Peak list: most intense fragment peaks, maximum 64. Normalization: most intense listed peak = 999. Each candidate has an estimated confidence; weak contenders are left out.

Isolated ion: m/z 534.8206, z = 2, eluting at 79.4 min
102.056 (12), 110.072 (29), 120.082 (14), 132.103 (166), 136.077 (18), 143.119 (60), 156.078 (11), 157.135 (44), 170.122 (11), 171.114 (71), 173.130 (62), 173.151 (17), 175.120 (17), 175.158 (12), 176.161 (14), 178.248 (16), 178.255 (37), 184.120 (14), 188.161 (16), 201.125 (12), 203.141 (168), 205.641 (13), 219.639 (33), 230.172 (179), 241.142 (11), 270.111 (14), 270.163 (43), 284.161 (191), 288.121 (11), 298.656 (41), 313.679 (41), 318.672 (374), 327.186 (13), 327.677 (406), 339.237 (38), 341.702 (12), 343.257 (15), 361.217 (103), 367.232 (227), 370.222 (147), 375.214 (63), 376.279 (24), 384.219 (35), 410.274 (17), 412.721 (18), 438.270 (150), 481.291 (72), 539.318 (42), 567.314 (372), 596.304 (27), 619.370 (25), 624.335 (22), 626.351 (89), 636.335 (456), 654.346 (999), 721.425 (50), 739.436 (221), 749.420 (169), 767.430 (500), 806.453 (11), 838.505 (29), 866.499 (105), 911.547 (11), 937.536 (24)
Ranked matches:
1. [+229.1629]-HAESIVAL | 99%
Modified residues: a TMT 6/10/11-plex tag on the N-terminus
Molecular formula: C45[13C]4H82N11[15N]O14
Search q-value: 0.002
Taxon: Desulfitobacterium hafniense
Termini: one end was not made by the enzyme
Explained peaks: {"imm. E": 102.056, "imm. H": 110.072, "y1+": 132.103, "internal VA-CO": 143.119, "internal VA": 171.114, "internal SI-CO": 173.130, "internal SI": 201.125, "y2+": 203.141, "whole tag": 230.172, "internal AES-H2O": 270.111, "internal AES": 288.121, "b4-H2O++": 318.672, "b4++": 327.677, "a1+": 339.237, "b1+": 367.232, "b5-H2O++": 375.214, "b5++": 384.219, "a2+": 410.274, "b2+": 438.270, "a3+": 539.318, "b3+": 567.314, "a4+": 626.351, "b4-H2O+": 636.335, "b4+": 654.346, "a5+": 739.436, "b5-H2O+": 749.420, "b5+": 767.430, "a6+": 838.505, "b6+": 866.499, "b7+": 937.536}

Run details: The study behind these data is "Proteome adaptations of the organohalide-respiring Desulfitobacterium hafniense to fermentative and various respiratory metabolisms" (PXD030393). The sample was taken from Desulfitobacterium hafniense DCB-2. The sample: strain: DCB-2; material: cells; extract: OFF-Gel peptide fraction; fraction: 04. Protein cleavage by trypsin. Spectra from Orbitrap Fusion Lumos, fragmentation method HCD.